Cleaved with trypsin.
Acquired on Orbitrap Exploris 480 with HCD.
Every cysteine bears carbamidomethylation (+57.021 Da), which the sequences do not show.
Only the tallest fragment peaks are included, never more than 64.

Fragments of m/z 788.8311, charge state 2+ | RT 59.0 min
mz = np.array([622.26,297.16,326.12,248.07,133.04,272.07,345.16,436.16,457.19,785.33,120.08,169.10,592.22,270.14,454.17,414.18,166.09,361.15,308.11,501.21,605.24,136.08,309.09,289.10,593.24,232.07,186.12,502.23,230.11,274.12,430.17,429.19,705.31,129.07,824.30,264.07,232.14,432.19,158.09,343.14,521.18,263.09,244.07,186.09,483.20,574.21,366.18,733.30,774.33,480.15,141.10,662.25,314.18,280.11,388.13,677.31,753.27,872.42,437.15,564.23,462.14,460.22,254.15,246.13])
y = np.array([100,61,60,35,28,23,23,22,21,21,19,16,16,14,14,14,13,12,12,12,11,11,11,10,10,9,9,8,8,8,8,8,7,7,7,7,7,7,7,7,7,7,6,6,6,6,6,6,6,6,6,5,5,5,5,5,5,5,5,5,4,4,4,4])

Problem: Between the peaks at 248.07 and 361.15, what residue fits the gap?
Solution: The gap is 113.08, which matches leucine or isoleucine (L/I), residue mass 113.08.

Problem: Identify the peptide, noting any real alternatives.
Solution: {"SCICALSYPAQCF": 0.99}

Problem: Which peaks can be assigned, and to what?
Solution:
622.26 → y5
297.16 → internal PAQ
326.12 → y2
248.07 → b2
133.04 → imm. C(cam)
345.16 → internal ICA
436.16 → y3-H2O
457.19 → internal PAQC
785.33 → y6
120.08 → imm. F
169.10 → internal PA
592.22 → b5
454.17 → y3
166.09 → y1
361.15 → b3
308.11 → y2-H2O
605.24 → y5-NH3
136.08 → imm. Y
289.10 → internal QC
232.07 → internal CA
274.12 → internal CI
705.31 → b6
432.19 → internal CALS
343.14 → b3-H2O
521.18 → b4
574.21 → b5-H2O
774.33 → b7-H2O
141.10 → internal PA-CO
677.31 → a6
437.15 → y3-NH3
564.23 → a5
460.22 → internal YPAQ
246.13 → internal CI-CO

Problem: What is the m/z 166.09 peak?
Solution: Assignment for m/z 166.09: y1, i.e. the last residue (F), charge 1+.